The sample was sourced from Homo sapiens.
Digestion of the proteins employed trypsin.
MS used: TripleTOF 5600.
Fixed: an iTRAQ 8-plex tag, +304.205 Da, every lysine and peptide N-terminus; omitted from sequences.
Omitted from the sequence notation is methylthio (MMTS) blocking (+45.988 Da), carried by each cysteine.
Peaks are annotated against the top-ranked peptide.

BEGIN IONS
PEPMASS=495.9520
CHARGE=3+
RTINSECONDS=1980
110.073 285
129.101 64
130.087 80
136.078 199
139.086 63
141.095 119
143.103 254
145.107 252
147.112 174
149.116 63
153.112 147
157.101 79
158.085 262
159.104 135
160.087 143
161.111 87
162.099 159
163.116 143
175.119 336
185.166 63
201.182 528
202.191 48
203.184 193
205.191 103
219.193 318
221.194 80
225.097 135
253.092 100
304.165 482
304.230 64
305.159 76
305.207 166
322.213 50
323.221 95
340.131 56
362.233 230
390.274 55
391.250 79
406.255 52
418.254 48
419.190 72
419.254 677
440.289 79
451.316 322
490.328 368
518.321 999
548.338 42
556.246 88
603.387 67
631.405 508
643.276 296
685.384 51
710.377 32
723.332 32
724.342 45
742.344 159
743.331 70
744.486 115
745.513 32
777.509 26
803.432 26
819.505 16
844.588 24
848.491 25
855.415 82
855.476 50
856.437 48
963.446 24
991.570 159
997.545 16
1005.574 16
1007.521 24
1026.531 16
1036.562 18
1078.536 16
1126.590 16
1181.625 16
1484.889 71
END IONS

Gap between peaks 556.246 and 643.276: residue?
A gap of 87.030 fits serine (S), residue mass 87.032.

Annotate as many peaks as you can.
b(3)	518.321
b(2)	419.254
b(4)	631.405
a(3)	490.328
y(1)	175.119
y(5)	643.276
Imm-H	110.073
b(1)	362.233
y(6)	742.344
int. SH	225.097
b(5)	744.486
int. HD	253.092
y(4)	556.246
y(3)	419.190
y(6)-H2O	724.342

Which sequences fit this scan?
GGVILVSHDER (fairly confident, 90%)

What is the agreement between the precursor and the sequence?
The calculated m/z is 495.9491, so the error is +5.9 ppm.